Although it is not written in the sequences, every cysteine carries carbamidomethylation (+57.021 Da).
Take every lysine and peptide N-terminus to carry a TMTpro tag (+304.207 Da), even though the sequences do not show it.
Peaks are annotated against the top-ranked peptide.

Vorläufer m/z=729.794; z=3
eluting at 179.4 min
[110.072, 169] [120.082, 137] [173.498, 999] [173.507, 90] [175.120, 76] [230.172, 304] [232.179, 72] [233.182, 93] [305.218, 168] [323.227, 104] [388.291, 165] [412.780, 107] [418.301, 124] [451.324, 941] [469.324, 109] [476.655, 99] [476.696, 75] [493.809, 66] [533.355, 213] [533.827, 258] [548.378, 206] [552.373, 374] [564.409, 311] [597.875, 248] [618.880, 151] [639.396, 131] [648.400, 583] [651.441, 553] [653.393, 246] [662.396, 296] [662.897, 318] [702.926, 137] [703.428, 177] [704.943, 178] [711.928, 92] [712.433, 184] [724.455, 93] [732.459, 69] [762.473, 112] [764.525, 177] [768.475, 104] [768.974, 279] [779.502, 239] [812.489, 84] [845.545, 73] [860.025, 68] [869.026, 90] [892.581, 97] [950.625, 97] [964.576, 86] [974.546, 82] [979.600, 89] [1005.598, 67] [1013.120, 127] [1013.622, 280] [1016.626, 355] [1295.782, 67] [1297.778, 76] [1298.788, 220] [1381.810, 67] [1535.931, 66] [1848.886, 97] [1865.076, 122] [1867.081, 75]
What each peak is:
y1+: 451.324
b6++: 648.400
y3+: 651.441
y2+: 564.409
b8++: 768.974
b5++: 597.875
y4+: 779.502
b4++: 533.355
b7++: 704.943
intact tag: 305.218
b6-H2O++: 639.396
y4-NH3+: 762.473
b3++: 469.324
b2++: 412.780
y5+: 892.581
b10++: 869.026
b9++: 812.489
b10-H2O++: 860.025
b6+: 1295.782
Top hit: KSLQETIQSLK - firm, 99%
Backbone bonds with an ion: 9 of 10 | Organism: Mus musculus | Measured neutral mass: 2186.360 Da | Order not fixed by the main ion series: K1-S2

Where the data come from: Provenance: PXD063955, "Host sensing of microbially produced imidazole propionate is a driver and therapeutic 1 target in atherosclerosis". Origin (species): Mus musculus. Proteolytic enzyme: trypsin. For these measurements the instrument was Orbitrap Fusion and fragmentation was done by HCD.